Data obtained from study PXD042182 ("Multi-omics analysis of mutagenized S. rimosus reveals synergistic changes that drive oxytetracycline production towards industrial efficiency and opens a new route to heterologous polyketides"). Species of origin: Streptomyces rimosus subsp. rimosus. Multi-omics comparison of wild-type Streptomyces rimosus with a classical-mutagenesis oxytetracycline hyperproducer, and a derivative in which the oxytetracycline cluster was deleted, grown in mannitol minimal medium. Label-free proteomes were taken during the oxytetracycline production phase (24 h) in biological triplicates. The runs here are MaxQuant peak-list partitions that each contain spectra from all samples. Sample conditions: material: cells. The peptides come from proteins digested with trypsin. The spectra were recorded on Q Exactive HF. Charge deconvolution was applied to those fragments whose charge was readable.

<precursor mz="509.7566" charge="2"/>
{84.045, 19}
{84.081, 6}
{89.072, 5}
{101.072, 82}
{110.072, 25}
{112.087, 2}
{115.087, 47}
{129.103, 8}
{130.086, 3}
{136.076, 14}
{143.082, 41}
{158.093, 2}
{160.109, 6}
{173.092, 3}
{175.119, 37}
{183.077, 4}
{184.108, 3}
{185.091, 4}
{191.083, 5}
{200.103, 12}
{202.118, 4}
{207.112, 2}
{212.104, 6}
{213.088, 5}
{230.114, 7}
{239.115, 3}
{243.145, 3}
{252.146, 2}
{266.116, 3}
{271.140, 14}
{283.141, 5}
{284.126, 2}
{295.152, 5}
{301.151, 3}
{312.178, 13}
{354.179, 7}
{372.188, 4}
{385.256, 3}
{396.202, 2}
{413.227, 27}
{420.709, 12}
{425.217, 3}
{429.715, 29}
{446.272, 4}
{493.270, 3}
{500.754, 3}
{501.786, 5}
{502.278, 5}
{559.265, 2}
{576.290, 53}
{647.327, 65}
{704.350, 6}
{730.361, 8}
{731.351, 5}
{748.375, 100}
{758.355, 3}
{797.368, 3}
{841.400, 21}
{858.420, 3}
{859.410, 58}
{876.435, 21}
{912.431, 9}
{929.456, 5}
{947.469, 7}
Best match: AAQTAYTHR (prob. 0.99)
PTMs: none | Formula: C43H67N15O14 | Precursor error: -0.5 ppm | Bond coverage: 8 of 8 | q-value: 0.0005 | Protein: Long-chain-fatty-acid--CoA ligase (lcfB1, A0ABY3YSN3) | Residues: 220-228 | Residues the ladder does not order: none
Fragment annotation:
{84.045, 19} imm(Q-NH3)
{84.081, 6} ?
{89.072, 5} ?
{101.072, 82} imm(Q)
{110.072, 25} imm(H)
{112.087, 2} imm(R-NH3)
{115.087, 47} a2+
{129.103, 8} ?
{130.086, 3} ?
{136.076, 14} imm(Y)
{143.082, 41} b2+
{158.093, 2} y1-NH3+
{160.109, 6} ?
{173.092, 3} int. TA
{175.119, 37} y1+
{183.077, 4} ?
{184.108, 3} ?
{185.091, 4} ?
{191.083, 5} ?
{200.103, 12} int. AQ
{202.118, 4} int. QT-CO
{207.112, 2} ?
{212.104, 6} int. QT-H2O
{213.088, 5} ?
{230.114, 7} int. QT
{239.115, 3} int. TH
{243.145, 3} a3+
{252.146, 2} ?
{266.116, 3} ?
{271.140, 14} b3+
{283.141, 5} int. AQT-H2O
{284.126, 2} ?
{295.152, 5} y2-NH3+
{301.151, 3} int. AQT
{312.178, 13} y2+
{354.179, 7} b4-H2O+
{372.188, 4} b4+
{385.256, 3} ?
{396.202, 2} y3-NH3+
{413.227, 27} y3+
{420.709, 12} ?
{425.217, 3} b5-H2O+
{429.715, 29} y7-H2O++
{446.272, 4} ?
{493.270, 3} ?
{500.754, 3} precursor-H2O++
{501.786, 5} ?
{502.278, 5} ?
{559.265, 2} y4-NH3+
{576.290, 53} y4+
{647.327, 65} y5+
{704.350, 6} ?
{730.361, 8} y6-H2O+
{731.351, 5} y6-NH3+
{748.375, 100} y6+
{758.355, 3} ?
{797.368, 3} ?
{841.400, 21} ?
{858.420, 3} y7-H2O+
{859.410, 58} y7-NH3+
{876.435, 21} y7+
{912.431, 9} ?
{929.456, 5} y8-H2O+
{947.469, 7} y8+